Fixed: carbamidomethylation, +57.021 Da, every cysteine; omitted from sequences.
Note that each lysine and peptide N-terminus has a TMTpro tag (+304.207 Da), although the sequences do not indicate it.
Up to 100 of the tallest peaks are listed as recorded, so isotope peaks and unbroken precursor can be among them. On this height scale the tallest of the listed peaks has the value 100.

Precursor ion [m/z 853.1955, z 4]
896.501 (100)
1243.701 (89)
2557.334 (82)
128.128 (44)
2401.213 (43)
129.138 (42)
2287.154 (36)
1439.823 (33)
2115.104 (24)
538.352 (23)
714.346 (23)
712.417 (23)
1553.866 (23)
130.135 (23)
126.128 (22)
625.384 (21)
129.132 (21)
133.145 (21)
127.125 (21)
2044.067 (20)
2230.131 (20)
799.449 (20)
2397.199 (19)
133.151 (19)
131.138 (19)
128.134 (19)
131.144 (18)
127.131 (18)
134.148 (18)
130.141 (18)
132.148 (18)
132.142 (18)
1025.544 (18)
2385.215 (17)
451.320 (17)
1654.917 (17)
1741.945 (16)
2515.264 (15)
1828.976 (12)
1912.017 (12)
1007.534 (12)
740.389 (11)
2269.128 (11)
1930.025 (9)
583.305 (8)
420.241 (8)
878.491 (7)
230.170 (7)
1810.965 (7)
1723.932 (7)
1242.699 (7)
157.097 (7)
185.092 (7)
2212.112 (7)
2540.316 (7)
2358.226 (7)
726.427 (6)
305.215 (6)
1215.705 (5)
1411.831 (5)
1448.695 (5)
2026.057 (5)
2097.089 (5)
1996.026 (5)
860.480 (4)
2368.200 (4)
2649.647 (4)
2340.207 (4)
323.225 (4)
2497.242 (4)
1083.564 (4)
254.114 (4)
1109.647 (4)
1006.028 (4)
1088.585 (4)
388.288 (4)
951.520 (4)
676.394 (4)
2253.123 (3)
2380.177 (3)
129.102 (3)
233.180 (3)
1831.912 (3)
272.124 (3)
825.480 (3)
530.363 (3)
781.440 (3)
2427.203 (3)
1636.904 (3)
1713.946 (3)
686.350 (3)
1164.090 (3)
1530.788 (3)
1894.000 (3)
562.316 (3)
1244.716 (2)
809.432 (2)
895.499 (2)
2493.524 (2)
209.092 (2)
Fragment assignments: 451.320 -> y(1) | 538.352 -> y(2) | 625.384 -> y(3) | 712.417 -> y(4) | 799.449 -> y(5) | 896.501 -> y(6) | 1025.544 -> y(7) | 420.241 -> b(1) | 583.305 -> b(2) | 714.346 -> b(3) | 1243.701 -> b(5) | 1439.823 -> b(7) | 1553.866 -> b(8) | 1654.917 -> b(9) | 1741.945 -> b(10) | 1828.976 -> b(11) | 1930.025 -> b(12) | 2044.067 -> b(13) | 2115.104 -> b(14) | 781.440 -> y(5)-H2O | 878.491 -> y(6)-H2O | 1007.534 -> y(7)-H2O | 1636.904 -> b(9)-H2O | 1723.932 -> b(10)-H2O | 1810.965 -> b(11)-H2O | 1912.017 -> b(12)-H2O | 2026.057 -> b(13)-H2O | 2097.089 -> b(14)-H2O | 2212.112 -> b(15)-NH3 | 2269.128 -> b(16)-NH3 | 2368.200 -> b(17)-NH3 | 2497.242 -> b(18)-NH3 | 686.350 -> a(3) | 1215.705 -> a(5) | 1411.831 -> a(7) | 1713.946 -> a(10) | 129.102 -> int(GV-CO) | 157.097 -> int(GV) | 185.092 -> int(PS) | 254.114 -> int(PSS-H2O) | 272.124 -> int(PSS) | 530.363 -> int(PK) | 305.215 -> cleaved tag | 126.128 -> reporter | 127.125 -> reporter | 127.131 -> reporter | 128.128 -> reporter | 128.134 -> reporter | 129.132 -> reporter | 129.138 -> reporter | 130.135 -> reporter | 130.141 -> reporter | 131.138 -> reporter | 131.144 -> reporter | 132.142 -> reporter | 132.148 -> reporter | 133.145 -> reporter | 133.151 -> reporter | 134.148 -> reporter
Assignment: DYMPKPVNTSSTNANGVEPSSSSK
Conf.: very strong
Also possible: none found
PTMs: only the fixed ones; Elemental formula: C127[13C]21H240N32[15N]6O50S; Calculated monoisotopic mass: 3408.7653 Da; Precursor mass error: -3.6 ppm; Source protein: Endophilin-A3 (Sh3gl3, O35180); Position in protein: 254-277; Organism: Rattus norvegicus

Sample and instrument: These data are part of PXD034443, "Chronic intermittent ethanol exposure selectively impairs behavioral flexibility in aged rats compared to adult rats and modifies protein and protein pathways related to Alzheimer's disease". Sample source (organism): Rattus norvegicus. Recorded for this sample: material: hippocampus; time: young adult (8 weeks old at start); tmt mix: ethanol gavage and water gavage rats; fraction: 3. Enzymatic digestion was performed using trypsin. These spectra were measured on Q Exactive HF.